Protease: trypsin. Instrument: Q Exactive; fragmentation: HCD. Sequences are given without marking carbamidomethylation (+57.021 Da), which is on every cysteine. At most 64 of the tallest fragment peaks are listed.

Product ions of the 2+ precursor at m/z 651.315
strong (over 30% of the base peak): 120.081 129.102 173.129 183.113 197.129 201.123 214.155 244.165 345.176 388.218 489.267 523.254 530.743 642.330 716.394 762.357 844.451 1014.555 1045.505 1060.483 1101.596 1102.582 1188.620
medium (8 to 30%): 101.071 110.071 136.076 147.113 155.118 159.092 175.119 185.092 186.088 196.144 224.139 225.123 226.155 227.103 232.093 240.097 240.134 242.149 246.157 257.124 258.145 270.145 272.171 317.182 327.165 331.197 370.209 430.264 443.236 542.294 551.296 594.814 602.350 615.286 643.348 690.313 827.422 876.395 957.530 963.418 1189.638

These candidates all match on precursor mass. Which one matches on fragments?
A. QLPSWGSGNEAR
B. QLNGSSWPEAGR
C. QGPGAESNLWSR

Option A. Matched b and y ions: 8 for A, 4 for B and 2 for C.

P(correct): 99%
Matched peaks: 1060.48 -> y10, 214.16 -> a2, 530.74 -> y10^2, 690.31 -> y7, 175.12 -> y1, 224.14 -> b2-H2O, 101.07 -> a1, 963.42 -> y9, 242.15 -> b2, 876.40 -> y8, 615.29 -> y6-H2O, 159.09 -> imm. W, 246.16 -> y2, 225.12 -> b2-NH3